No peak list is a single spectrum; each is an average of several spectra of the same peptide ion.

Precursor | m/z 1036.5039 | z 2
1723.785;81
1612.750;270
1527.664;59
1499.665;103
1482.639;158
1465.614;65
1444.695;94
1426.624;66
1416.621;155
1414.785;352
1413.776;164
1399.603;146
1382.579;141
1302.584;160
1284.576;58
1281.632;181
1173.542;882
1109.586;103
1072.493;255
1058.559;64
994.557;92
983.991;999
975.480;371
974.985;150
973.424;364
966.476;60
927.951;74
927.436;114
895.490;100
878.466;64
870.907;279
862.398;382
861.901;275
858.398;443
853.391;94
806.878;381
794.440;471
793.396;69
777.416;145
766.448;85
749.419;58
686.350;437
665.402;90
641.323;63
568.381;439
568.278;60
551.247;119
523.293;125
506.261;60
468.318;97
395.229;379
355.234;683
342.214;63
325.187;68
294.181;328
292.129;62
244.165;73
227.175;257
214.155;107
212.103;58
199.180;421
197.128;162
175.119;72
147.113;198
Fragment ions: {"147.113": "y1 +K", "294.181": "y2 +F", "395.229": "y3 +T", "523.293": "y4 +Q", "686.350": "y5 +Y", "858.398": "y7 +GD", "973.424": "y8 +D", "1072.493": "y9 +V", "1173.542": "y10 +T", "1302.584": "y11 +E", "1416.621": "y12 +N", "227.175": "b2 +LI", "355.234": "b3 +Q", "468.318": "b4 +L", "506.261": "y4-NH3", "1284.576": "y11-H2O", "1399.603": "y12-NH3", "199.180": "a2", "292.129": "internal-YQ"}
Best hit: LIQLM[+57.0215]NETVDGDYQTFK - 0.99
Formula: C91H142N22O31S
Theoretical neutral mass: 2070.9932 Da
Matched intensity: 42%
Bonds covered: 14 of 16
Protein: Pyruvate dehydrogenase E1 component (aceE, P0AFG8)
Residues: 311-327
Taxon: Escherichia coli

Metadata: The sample material stems from Escherichia coli. Fragmentation was done with HCD.